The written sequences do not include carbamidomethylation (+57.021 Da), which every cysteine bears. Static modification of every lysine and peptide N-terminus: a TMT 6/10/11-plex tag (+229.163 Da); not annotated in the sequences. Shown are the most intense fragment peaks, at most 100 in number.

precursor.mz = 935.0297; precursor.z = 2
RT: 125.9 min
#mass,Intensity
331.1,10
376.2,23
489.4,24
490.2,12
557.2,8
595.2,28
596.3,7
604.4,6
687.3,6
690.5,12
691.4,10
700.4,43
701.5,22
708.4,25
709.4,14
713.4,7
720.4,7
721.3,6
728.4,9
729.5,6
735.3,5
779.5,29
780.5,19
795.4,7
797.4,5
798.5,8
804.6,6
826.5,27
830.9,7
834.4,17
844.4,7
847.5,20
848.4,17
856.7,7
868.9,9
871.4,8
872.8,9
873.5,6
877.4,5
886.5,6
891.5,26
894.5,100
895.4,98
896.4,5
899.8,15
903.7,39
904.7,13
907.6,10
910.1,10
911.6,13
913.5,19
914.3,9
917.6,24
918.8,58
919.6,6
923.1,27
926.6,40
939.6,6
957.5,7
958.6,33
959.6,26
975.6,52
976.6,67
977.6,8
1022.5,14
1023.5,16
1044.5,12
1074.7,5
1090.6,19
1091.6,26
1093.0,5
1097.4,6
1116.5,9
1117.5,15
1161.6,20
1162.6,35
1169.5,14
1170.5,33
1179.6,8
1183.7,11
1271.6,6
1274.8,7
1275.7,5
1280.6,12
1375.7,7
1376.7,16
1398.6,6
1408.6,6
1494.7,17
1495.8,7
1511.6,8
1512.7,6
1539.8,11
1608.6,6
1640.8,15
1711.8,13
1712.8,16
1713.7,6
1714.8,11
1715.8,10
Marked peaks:
894.5 → b6
975.6 → y6
700.4 → y4
779.5 → b5
595.2 → b3
708.4 → b4
376.2 → y1
701.5 → y4 13C
1161.6 → y8
847.5 → y5
1090.6 → y7
1169.5 → b8
1022.5 → b7
709.4 → b4 13C
331.1 → b1
1274.8 → y9
1375.7 → y10
596.3 → b3 13C
957.5 → y6-18
1275.7 → y9 13C
877.4 → b6-17
Ranking:
- TYTIAN(+0.98)QFPLNK | 99%
Modified residues: deamidation on N6; Calculated mass: 1868.0449 Da; Precursor error: -0.1 ppm; Matched intensity: 29%; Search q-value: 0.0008; Species: Homo sapiens; Order not fixed by the main ion series: P9-N11

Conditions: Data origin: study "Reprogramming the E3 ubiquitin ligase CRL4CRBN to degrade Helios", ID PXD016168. Sample species: Homo sapiens. The proteins were cleaved with trypsin. Note that the data were acquired on Orbitrap Fusion Lumos with CID fragmentation. Fragment tolerance: 0.5 m/z.